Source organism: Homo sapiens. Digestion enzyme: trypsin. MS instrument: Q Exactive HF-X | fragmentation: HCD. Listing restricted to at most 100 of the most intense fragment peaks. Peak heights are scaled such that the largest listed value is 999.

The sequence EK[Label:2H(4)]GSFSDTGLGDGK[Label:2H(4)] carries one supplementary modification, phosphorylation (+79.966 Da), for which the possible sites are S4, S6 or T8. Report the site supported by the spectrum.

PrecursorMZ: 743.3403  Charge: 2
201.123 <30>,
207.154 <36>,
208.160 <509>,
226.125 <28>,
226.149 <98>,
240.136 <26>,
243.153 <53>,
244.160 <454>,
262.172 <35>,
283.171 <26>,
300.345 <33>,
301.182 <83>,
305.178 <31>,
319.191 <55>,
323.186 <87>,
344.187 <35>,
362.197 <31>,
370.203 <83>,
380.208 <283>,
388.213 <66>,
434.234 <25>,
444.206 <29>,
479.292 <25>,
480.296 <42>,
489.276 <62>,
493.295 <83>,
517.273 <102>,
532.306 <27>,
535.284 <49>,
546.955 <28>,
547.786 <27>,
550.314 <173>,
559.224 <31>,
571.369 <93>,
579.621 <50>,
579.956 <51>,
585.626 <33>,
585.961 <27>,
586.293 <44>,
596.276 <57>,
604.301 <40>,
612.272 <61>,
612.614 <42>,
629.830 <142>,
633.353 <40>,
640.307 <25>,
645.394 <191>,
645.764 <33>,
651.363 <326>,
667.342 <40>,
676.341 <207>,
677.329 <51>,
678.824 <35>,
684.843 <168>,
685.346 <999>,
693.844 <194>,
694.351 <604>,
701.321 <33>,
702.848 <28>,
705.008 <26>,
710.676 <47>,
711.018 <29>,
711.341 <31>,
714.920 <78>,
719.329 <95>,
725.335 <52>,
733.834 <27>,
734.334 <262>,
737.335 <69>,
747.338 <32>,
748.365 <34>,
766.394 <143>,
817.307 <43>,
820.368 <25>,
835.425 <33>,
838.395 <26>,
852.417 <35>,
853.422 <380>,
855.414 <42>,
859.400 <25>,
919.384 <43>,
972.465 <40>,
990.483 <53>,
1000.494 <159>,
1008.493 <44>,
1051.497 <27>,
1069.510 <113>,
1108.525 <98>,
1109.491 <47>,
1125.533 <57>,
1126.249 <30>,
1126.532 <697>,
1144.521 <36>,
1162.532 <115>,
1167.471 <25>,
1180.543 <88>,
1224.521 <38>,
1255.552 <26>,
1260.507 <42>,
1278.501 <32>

S4 fits y9 at 853.422 and y10 at 1000.494; the alternative, S6, fails to. Ion(s) y7 at 651.363, y9 at 853.422 and y10 at 1000.494: match for S4, no match for T8. The modification is located at S4, i.e. EK[Label:2H(4)]GS[Phospho]FSDTGLGDGK[Label:2H(4)].

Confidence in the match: 0.99
Matched peaks: y2 at 208.160; y3 at 323.186; y4 at 380.208; y5 at 493.295; y6 at 550.314; y7 at 651.363; y8 at 766.394; y9 at 853.422; y10 at 1000.494; y11 at 1167.471; y12 at 1224.521; y13^2 at 678.824; b2 at 262.172; b3 at 319.191; b12 at 1278.501; y3-H2O at 305.178; y4-H2O at 362.197; y6-H2O at 532.306; y7-H2O at 633.353; y8-H2O at 748.365; y9-H2O at 835.425; y11-H3PO4 at 1069.510; y12-H3PO4 at 1126.532; y13-H3PO4^2 at 629.830; b2-H2O at 244.160; b3-H2O at 301.182; b4-H3PO4 at 388.213; b5-H3PO4 at 535.284; b7-H3PO4 at 737.335; b7-H2O at 817.307; b8-H3PO4 at 838.395; b10-H3PO4 at 1008.493; b12-H3PO4 at 1180.543; b12-H2O at 1260.507; precursor-H3PO4^2 at 694.351; precursor-H2O^2 at 734.334